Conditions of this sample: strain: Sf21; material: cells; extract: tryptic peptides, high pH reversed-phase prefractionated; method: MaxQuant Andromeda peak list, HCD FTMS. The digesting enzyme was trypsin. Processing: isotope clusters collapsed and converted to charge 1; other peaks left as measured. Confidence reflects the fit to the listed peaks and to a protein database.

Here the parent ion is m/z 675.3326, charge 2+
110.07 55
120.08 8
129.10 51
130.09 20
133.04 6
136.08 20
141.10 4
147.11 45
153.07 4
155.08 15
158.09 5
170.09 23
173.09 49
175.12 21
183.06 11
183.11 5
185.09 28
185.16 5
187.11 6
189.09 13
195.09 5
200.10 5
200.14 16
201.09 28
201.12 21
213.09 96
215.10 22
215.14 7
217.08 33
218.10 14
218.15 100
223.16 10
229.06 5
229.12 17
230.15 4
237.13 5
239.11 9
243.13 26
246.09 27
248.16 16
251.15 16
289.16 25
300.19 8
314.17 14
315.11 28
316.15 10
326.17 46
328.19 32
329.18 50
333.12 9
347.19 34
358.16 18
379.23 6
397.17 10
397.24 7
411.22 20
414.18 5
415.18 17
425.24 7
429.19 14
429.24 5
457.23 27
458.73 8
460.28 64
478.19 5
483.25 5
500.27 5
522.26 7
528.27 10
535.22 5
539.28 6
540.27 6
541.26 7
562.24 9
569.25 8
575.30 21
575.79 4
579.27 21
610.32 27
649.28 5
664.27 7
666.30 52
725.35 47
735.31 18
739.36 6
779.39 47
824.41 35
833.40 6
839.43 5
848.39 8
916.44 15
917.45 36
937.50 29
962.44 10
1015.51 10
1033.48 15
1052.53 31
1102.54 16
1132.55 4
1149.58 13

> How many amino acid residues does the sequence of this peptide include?
A total of 12 residues.

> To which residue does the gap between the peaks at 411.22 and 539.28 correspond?
The two peaks differ by 128.06; this matches glutamine (Q), residue mass 128.06.

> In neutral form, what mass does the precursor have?
The m/z less the proton mass (1.00728), all multiplied by 2, is 1348.651 Da.

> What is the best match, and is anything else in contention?
1) AEPDLVDAQYTK (prob. 99%)

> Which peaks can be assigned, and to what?
129.10: y1-18
173.09: a2
725.35: y6
326.17: int PDL
147.11: y1
824.41: y7
328.19: int DLV
1052.53: y9
937.50: y8
201.09: b2
610.32: y5
130.09: y1-17
136.08: Y immonium
411.22: y3
248.16: y2
1149.58: y10
522.26: y4-17
425.24: int PDLV
540.27: int PDLVD
539.28: y4
478.19: int DAQY
1132.55: y10-17
230.15: y2-18